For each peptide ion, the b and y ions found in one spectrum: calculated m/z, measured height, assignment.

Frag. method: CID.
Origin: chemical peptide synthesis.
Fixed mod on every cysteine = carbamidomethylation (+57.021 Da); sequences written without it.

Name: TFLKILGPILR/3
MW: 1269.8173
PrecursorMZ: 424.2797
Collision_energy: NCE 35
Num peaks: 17
249.123 14 b2
278.184 3 y5^2+
288.203 2 y2
358.739 1 b6^2+
387.250 1 b7^2+
391.268 1 y7^2+
401.287 2 y3
455.316 4 y8^2+
498.340 4 y4
511.858 100 y9^2+
555.361 5 y5
585.392 4 y10^2+
603.386 1 b5
668.445 2 y6
716.471 2 b6
773.492 2 b7
781.529 3 y7

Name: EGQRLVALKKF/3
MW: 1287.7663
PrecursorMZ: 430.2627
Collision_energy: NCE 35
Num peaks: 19
166.086 7 y1
268.184 7 y4^2+
294.181 11 y2
303.702 30 y5^2+
342.195 11 b6^2+
353.237 7 y6^2+
377.714 7 b7^2+
409.779 11 y7^2+
422.276 16 y3
487.829 5 y8^2+
498.303 5 b9^2+
535.360 27 y4
551.858 5 y9^2+
562.351 57 b10^2+
580.369 11 y10^2+
584.315 5 b5
606.397 100 y5
683.383 5 b6
705.466 7 y6

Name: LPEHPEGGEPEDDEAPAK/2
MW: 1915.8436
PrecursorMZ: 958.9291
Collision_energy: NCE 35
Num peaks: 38
315.203 19 y3
340.187 1 b3
386.240 16 y4
477.246 24 b4
515.282 18 y5
574.298 1 b5
586.765 1 b11^2+
607.762 2 y12^2+
630.309 27 y6
701.792 2 b13^2+
703.341 11 b6
720.810 22 y14^2+
745.336 11 y7
760.362 3 b7
766.313 1 b14^2+
789.339 79 y15^2+
801.831 2 b15^2+
817.384 4 b8
850.358 2 b16^2+
853.861 18 y16^2+
874.379 1 y8
885.876 5 b17^2+
902.387 31 y17^2+
946.427 37 b9
971.432 40 y9
1100.474 4 y10
1157.496 7 y11
1172.522 7 b11
1214.517 27 y12
1287.549 22 b12
1343.560 12 y13
1402.576 21 b13
1440.613 100 y14
1531.618 14 b14
1577.671 4 y15
1602.655 36 b15
1706.714 2 y16
1770.745 1 b17

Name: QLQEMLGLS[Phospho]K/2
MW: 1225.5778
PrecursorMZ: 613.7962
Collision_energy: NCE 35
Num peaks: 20
242.150 6 b2
299.154 1 y5^2+
314.111 17 y2
370.208 5 b3
427.195 5 y3
429.196 7 y7^2+
484.217 100 y4
493.225 14 y8^2+
499.251 18 b4
549.767 6 y9^2+
597.301 48 y5
630.292 8 b5
728.341 32 y6
743.376 9 b6
800.397 4 b7
857.384 17 y7
913.481 6 b8
985.442 6 y8
1080.479 7 b9
1098.526 1 y9

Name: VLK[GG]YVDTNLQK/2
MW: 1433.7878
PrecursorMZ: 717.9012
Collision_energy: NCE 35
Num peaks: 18
275.171 3 y2
388.255 5 y3
455.298 67 b3
502.298 9 y4
580.819 2 b9^2+
603.346 41 y5
611.825 90 y9^2+
618.361 26 b4
644.848 1 b10^2+
668.367 20 y10^2+
817.441 43 y7
832.456 11 b6
933.504 6 b7
980.505 100 y8
1047.547 2 b8
1160.631 4 b9
1222.643 9 y9
1288.690 10 b10

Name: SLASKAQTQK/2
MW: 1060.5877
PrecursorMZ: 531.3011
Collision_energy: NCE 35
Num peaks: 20
201.123 23 b2
272.160 9 b3
275.171 9 y2
352.208 3 y6^2+
359.193 11 b4
376.219 11 y3
395.725 17 y7^2+
431.243 100 y8^2+
458.248 6 b9^2+
487.287 20 b5
487.785 14 y9^2+
504.278 31 y4
558.325 9 b6
575.315 49 y5
686.383 11 b7
703.410 14 y6
787.431 11 b8
790.442 31 y7
861.479 43 y8
915.489 26 b9

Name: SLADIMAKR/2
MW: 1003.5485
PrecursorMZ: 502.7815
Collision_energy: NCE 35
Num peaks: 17
175.119 25 y1
201.123 33 b2
272.160 11 b3
303.214 6 y2
309.691 18 y5^2+
367.205 14 y6^2+
374.251 21 y3
387.187 30 b4
402.723 100 y7^2+
415.726 3 b8^2+
459.265 11 y8^2+
618.376 44 y5
631.312 3 b6
702.349 3 b7
733.403 39 y6
804.440 80 y7
830.444 12 b8

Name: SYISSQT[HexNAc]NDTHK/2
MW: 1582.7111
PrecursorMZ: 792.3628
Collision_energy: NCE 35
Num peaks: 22
251.103 40 b2
284.172 17 y2
364.187 53 b3
385.219 65 y3
451.219 49 b4
500.246 55 y4
538.251 49 b5
567.257 11 y8^2+
610.773 61 y9^2+
614.289 61 y5
666.309 43 b6
667.315 61 y10^2+
719.310 15 b11^2+
748.847 22 y11^2+
918.416 58 y6
1046.475 62 y7
1133.507 72 y8
1199.506 7 b9
1220.539 100 y9
1300.554 2 b10
1333.623 7 y10
1437.613 52 b11

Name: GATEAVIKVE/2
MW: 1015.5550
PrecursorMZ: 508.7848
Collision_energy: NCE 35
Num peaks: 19
148.060 10 y1
230.114 3 b3
247.129 83 y2
359.156 7 b4
375.224 45 y3
385.724 17 b8^2+
394.232 5 y7^2+
430.193 18 b5
435.258 15 b9^2+
444.755 18 y8^2+
480.274 12 y9^2+
488.308 45 y4
529.262 28 b6
587.376 37 y5
642.346 82 b7
658.413 23 y6
770.441 100 b8
787.456 7 y7
869.509 75 b9

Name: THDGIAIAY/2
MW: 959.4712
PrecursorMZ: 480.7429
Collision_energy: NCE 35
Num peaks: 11
182.081 62 y1
253.118 72 y2
298.145 9 b6^2+
354.687 6 b7^2+
366.202 5 y3
390.206 45 b8^2+
437.239 7 y4
524.246 8 b5
595.283 9 b6
708.367 88 b7
779.405 100 b8

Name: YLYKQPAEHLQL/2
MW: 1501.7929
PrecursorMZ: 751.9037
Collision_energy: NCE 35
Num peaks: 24
260.160 7 y2
277.155 18 b2
373.245 3 y3
440.218 17 b3
510.303 22 y4
532.298 3 y9^2+
565.785 10 b9^2+
568.313 12 b4
613.830 29 y10^2+
622.327 30 b10^2+
639.346 15 y5
670.372 4 y11^2+
686.356 87 b11^2+
696.372 64 b5
710.383 7 y6
793.424 1 b6
807.436 100 y7
864.461 13 b7
935.495 16 y8
993.504 18 b8
1063.589 19 y9
1130.563 8 b9
1226.653 14 y10
1243.647 24 b10

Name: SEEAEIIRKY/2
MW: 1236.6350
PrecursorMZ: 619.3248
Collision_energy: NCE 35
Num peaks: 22
182.081 1 y1
217.082 31 b2
310.176 15 y2
346.124 28 b3
411.248 2 y6^2+
417.162 15 b4
446.766 24 y7^2+
464.740 3 b8^2+
466.277 55 y3
511.287 100 y8^2+
528.788 10 b9^2+
546.204 19 b5
575.809 10 y9^2+
579.361 75 y4
659.288 13 b6
692.445 78 y5
772.372 5 b7
821.488 62 y6
892.525 55 y7
928.473 31 b8
1021.568 31 y8
1056.568 8 b9

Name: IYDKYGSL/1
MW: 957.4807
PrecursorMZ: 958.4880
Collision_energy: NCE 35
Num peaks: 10
277.155 1 b2
392.182 13 b3
439.219 2 y4
520.277 33 b4
567.314 19 y5
682.341 32 y6
683.340 100 b5
740.361 40 b6
827.393 75 b7
845.404 13 y7